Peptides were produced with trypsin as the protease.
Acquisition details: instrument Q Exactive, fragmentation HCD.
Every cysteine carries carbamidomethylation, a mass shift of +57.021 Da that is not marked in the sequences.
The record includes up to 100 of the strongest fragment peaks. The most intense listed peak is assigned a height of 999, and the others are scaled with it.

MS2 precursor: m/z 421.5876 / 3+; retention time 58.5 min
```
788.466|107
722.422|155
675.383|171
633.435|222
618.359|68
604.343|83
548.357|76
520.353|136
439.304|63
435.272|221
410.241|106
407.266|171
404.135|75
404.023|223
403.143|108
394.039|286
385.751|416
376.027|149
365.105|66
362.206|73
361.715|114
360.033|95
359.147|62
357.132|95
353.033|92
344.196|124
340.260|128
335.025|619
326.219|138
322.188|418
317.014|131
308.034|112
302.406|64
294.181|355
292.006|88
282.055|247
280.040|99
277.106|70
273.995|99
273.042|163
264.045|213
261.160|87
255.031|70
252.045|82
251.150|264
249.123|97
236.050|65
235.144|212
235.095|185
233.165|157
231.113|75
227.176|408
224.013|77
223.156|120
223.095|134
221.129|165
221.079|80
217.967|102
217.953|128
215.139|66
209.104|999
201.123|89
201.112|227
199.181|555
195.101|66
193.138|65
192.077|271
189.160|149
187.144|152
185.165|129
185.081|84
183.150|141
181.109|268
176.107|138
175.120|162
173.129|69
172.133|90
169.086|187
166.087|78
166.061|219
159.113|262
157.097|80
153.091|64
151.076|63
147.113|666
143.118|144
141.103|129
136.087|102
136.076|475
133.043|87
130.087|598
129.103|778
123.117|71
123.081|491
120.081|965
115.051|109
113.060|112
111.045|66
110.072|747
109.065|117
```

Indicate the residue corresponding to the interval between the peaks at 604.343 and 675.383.
Between the peaks lies a gap of 71.040, matching alanine (A), for which the residue mass is 71.037.

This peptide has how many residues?
10 residues in total.

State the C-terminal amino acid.
Lysine, i.e. K.

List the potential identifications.
- ILFTLAK(+114.04)QSK (secure, 99%)

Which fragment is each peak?
120.081: imm. F
129.103: y1-H2O
130.087: y1-NH3
147.113: y1
199.181: a2
227.176: b2
344.196: y3-H2O
362.206: y3
604.343: y4
675.383: y5
788.466: y6
Probably co-isolated: AHLILFK [z=2] - b2 209.104, y2 294.181, b3 322.188, y3 407.266, b4 435.272, y4 520.353, b5 548.357, y5 633.435